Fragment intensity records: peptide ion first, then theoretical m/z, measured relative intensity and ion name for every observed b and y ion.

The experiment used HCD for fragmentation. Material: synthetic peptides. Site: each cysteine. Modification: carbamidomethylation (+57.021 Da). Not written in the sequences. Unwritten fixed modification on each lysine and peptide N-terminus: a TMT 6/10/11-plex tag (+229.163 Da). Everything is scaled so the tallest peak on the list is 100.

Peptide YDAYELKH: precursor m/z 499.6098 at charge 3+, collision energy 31
156.077 51 y1
257.171 9 y2++
313.713 9 y3++
378.234 3 y4++
393.234 3 b1
459.766 2 y5++
495.285 5 y6++
508.260 23 b2
513.335 31 y2
552.798 2 y7++
579.298 38 b3
626.419 12 y3
671.376 100 b7++
742.361 28 b4
755.461 7 y4
871.404 35 b5
984.488 6 b6

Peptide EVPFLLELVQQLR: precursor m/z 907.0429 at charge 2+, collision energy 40
175.119 17 y1
288.203 3 y2
359.213 100 b1
416.262 3 y3
458.281 29 b2
544.320 3 y4
555.334 4 b3
643.389 4 y5
702.402 14 b4
756.473 12 y6
815.486 19 b5
885.515 7 y7
928.570 6 b6
998.599 8 y8
1057.613 11 b7
1111.683 7 y9
1170.697 3 b8
1258.752 4 y10
1269.766 1 b9
1355.805 32 y11
1454.873 6 y12

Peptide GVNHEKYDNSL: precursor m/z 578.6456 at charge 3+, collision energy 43
110.071 86 Imm-H
132.102 6 y1
219.134 5 y2
287.192 9 b1
319.185 30 b4++
383.706 18 b5++
386.260 25 b2
484.766 2 y6++
500.303 100 b3
562.335 7 b6++
637.362 13 b4
701.380 5 b8++
758.401 2 b9++
766.405 9 b5
968.525 4 y6
1097.568 2 y7

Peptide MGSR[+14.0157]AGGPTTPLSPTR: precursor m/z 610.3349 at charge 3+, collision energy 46
175.119 99 y1
276.167 6 y2
335.698 7 y6++
338.194 22 b4++
361.211 23 b1
373.219 41 y3
402.223 3 b6++
418.232 20 b2
430.734 28 b7++
460.251 44 y4
479.261 5 b8++
505.264 26 b3
529.784 34 b9++
573.336 28 y5
580.308 73 b10++
628.835 5 b11++
670.388 100 y6
685.377 9 b12++
728.893 5 b13++
734.897 4 y15++
771.436 19 y7
872.484 17 y8
969.536 12 y9
1026.558 9 y10
1083.579 18 y11
1154.616 19 y12
1159.609 8 b10